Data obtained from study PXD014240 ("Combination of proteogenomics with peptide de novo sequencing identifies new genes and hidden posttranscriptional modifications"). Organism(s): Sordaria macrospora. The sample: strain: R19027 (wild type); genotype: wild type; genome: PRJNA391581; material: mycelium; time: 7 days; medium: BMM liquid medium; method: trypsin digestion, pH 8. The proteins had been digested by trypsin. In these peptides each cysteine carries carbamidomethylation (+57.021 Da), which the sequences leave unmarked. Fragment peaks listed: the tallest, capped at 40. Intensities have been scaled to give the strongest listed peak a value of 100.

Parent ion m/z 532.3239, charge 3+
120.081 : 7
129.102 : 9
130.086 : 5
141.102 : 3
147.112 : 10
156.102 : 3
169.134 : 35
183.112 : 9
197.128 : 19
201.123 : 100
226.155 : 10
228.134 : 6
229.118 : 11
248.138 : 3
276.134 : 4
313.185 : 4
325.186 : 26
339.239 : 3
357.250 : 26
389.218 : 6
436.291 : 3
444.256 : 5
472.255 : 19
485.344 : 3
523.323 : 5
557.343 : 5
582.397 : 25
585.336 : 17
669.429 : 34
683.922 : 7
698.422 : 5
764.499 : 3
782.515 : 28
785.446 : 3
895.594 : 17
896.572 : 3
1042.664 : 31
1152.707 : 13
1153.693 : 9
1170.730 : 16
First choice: DLPVQFLLSPKPLK (very strong, 99%)
Monoisotopic mass: 1593.9494 Da
Mass error: +0.3 ppm
Explained intensity: 94%
Stretches of unproven order: D1-L2, P3-V4, P12-L13
Labelled peaks:
- Imm-F, 120.081
- y1-18, 129.102
- y1-17, 130.086
- y1, 147.112
- internal PV-28, 169.134
- internal PV, 197.128
- a2, 201.123
- internal PK, 226.155
- internal VQ, 228.134
- b2, 229.118
- internal QF-28, 248.138
- internal QF, 276.134
- internal SPK, 313.185
- internal PVQ, 325.186
- y3-18, 339.239
- y3, 357.250
- internal QFL, 389.218
- internal PKPL, 436.291
- internal PVQF, 472.255
- y4, 485.344
- y5, 582.397
- internal PVQFL, 585.336
- y6, 669.429
- y12(2+), 683.922
- internal PVQFLL, 698.422
- y7-18, 764.499
- y7, 782.515
- y8, 895.594
- y9, 1042.664
- y10-18, 1152.707
- y10-17, 1153.693
- y10, 1170.730